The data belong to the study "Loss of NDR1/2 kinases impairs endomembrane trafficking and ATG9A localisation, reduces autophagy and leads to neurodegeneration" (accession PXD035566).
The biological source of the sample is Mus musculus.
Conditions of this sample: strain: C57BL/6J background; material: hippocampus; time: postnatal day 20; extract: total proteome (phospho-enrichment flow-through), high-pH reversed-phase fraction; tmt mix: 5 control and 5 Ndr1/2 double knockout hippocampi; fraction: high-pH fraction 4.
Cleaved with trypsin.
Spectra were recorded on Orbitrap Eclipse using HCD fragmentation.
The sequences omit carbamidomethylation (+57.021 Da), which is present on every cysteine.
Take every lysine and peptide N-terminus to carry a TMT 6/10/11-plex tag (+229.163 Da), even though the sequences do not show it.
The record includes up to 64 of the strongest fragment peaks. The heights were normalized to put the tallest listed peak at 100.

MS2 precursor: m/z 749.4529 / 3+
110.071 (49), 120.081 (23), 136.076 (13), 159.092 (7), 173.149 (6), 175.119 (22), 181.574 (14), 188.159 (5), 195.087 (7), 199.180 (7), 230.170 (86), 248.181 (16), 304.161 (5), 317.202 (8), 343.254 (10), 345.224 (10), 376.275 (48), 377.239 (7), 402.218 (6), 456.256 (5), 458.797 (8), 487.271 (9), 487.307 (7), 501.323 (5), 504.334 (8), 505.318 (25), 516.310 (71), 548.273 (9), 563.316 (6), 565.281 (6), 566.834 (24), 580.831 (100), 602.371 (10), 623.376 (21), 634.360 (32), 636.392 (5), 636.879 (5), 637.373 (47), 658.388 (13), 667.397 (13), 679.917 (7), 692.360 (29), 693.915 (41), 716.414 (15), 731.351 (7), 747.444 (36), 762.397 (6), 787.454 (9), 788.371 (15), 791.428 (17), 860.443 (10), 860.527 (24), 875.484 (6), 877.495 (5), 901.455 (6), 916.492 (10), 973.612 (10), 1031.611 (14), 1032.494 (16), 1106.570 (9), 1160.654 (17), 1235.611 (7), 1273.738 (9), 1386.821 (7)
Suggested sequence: SKLEDEILLLEEK
Assignment confidence: confident
Modifications: only the fixed ones; Chemical formula: C93[13C]12H179N18[15N]3O31; Precursor mass error: -0.9 ppm; Share of listed intensity explained: 54%; Species: Mus musculus; Precursor neutral mass: 2245.337 Da; Order not fixed by the main ion series: K2-L3
Peak assignments:
110.071 49 n/a
120.081 23 n/a
136.076 13 n/a
159.092 7 n/a
173.149 6 n/a
175.119 22 n/a
181.574 14 n/a
188.159 5 n/a
195.087 7 n/a
199.180 7 n/a
230.170 86 cleaved tag
248.181 16 n/a
304.161 5 n/a
317.202 8 b1
343.254 10 n/a
345.224 10 n/a
376.275 48 y1
377.239 7 n/a
402.218 6 n/a
456.256 5 n/a
458.797 8 b4²⁺
487.271 9 y10³⁺
487.307 7 y6²⁺
501.323 5 n/a
504.334 8 n/a
505.318 25 y2
516.310 71 b5²⁺
548.273 9 n/a
563.316 6 n/a
565.281 6 n/a
566.834 24 n/a
580.831 100 b6²⁺
602.371 10 n/a
623.376 21 n/a
634.360 32 y3
636.392 5 n/a
636.879 5 n/a
637.373 47 b7²⁺
658.388 13 n/a
667.397 13 n/a
679.917 7 n/a
692.360 29 n/a
693.915 41 b8²⁺
716.414 15 n/a
731.351 7 n/a
747.444 36 y4
762.397 6 n/a
787.454 9 n/a
788.371 15 n/a
791.428 17 n/a
860.443 10 n/a
860.527 24 y5
875.484 6 n/a
877.495 5 n/a
901.455 6 n/a
916.492 10 n/a
973.612 10 y6
1031.611 14 b5
1032.494 16 n/a
1106.570 9 n/a
1160.654 17 b6
1235.611 7 n/a
1273.738 9 b7
1386.821 7 b8